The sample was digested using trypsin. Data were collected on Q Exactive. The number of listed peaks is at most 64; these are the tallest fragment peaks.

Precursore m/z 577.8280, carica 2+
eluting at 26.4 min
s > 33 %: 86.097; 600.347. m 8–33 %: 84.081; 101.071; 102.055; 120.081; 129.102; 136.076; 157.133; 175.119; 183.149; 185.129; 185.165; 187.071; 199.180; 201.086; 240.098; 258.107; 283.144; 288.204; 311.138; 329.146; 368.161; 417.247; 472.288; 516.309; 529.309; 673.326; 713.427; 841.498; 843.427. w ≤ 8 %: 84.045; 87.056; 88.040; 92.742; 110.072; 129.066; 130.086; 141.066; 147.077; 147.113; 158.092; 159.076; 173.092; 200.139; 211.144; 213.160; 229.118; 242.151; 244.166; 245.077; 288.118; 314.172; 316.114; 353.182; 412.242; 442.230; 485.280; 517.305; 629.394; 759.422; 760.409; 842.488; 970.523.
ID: LAEQLAGPLSR [99%]
PTMs: none
Explained intensity: 43%
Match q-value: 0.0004
Observed mass: 1153.641 Da
Assigned peaks: 84.045 is immonium E-H2O | 86.097 is immonium L/I | 101.071 is immonium Q | 102.055 is immonium E | 157.133 is a2 | 158.092 is y1-NH3 | 175.119 is y1 | 185.129 is b2 | 242.151 is internal LAG | 314.172 is b3 | 329.146 is internal AEQ | 412.242 is y8-H2O²⁺ | 442.230 is b4 | 472.288 is y4 | 529.309 is y5 | 600.347 is y6 | 713.427 is y7 | 970.523 is y9